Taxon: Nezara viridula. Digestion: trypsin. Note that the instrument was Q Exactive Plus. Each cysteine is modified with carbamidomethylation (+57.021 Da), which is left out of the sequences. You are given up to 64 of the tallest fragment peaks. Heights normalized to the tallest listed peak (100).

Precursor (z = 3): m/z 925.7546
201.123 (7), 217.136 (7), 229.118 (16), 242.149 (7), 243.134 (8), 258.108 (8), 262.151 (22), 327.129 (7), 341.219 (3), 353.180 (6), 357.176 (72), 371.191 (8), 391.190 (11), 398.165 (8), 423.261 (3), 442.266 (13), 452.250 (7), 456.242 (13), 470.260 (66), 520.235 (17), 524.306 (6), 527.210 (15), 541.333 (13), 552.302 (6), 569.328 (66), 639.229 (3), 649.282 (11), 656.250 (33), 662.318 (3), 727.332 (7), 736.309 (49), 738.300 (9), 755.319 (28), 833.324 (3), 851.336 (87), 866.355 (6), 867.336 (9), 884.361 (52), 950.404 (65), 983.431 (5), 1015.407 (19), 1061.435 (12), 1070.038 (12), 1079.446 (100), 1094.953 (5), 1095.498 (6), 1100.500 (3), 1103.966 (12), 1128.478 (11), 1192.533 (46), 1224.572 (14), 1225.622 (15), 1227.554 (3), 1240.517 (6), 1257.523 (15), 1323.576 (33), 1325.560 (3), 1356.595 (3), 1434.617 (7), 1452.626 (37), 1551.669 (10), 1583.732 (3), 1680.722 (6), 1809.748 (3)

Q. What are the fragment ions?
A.
- 262.151: y2 +SR
- 391.190: y3 +E
- 520.235: y4 +E
- 649.282: y5 +E
- 736.309: y6 +S
- 851.336: y7 +D
- 950.404: y8 +V
- 1079.446: y9 +E
- 1192.533: y10 +I
- 1323.576: y11 +M
- 1452.626: y12 +E
- 1551.669: y13 +V
- 1680.722: y14 +E
- 1103.966: y19^2
- 229.118: b2 +VE
- 357.176: b3 +Q
- 470.260: b4 +I
- 569.328: b5 +V
- 1224.572: b11
- 1583.732: b14 +VEM
- 833.324: y7-H2O
- 1061.435: y9-H2O
- 1094.953: y19-H2O^2
- 452.250: b4-H2O
- 552.302: b5-NH3
- 201.123: a2
- 442.266: a4
- 541.333: a5
- 242.149: internal-QI
- 243.134: internal-IE
- 258.108: internal-EQ
- 327.129: internal-PDN
- 341.219: internal-QIV
- 353.180: internal-EQI-H2O
- 371.191: internal-EQI
- 398.165: internal-PDNA
- 527.210: internal-PDNAE
- 656.250: internal-PDNAEE

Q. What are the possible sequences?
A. VEQIVPDNAEEVEMIEVDSEEESR (99%)

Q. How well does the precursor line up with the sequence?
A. The theoretical value, m/z 925.7553, yields a relative error of -0.7 ppm.

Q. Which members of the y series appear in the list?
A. y2, y3, y4, y5, y6, y7, y8, y9, y10, y11, y12, y13, y14 and y19.

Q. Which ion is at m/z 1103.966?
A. The m/z 1103.966 peak is y19^2, meaning the last 19 residues (PDNAEEVEMIEVDSEEESR), charge 2+.

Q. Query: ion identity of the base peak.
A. m/z 1079.446 is labelled y9, which refers to the last 9 residues (EVDSEEESR), charge 1+.